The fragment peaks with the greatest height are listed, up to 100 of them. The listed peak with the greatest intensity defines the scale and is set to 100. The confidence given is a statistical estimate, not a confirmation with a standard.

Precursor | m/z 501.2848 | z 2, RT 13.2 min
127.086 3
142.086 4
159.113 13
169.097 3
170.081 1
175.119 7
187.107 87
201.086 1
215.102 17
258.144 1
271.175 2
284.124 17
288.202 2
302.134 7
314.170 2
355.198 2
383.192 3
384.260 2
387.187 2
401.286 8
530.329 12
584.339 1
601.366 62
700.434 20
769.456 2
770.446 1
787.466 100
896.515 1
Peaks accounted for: 787.466 y7 | 187.107 a2 | 601.366 y5 | 700.434 y6 | 215.102 b2 | 284.124 b3-H2O | 530.329 y4 | 401.286 y3 | 175.119 y1 | 302.134 b3 | 383.192 b4-H2O | 288.202 y2 | 387.187 int(SVAE) | 314.170 int(AEL) | 271.175 y2-NH3 | 384.260 y3-NH3 | 769.456 y7-H2O | 258.144 int(SVA) | 770.446 y7-NH3 | 201.086 int(AE) | 584.339 y5-NH3
Peptide matches:
* DVSVAELLR: very high, 99%
Mods: none
Chemical formula: C43H76N12O15
Theoretical neutral mass: 1000.5553 Da
Precursor mass error: -0.3 ppm
Intensity explained: 93%
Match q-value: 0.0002
Precursor neutral mass: 1000.555 Da
Residues the ladder does not order: D1-V2

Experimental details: The protease here was trypsin. Data acquired on Orbitrap Fusion Lumos.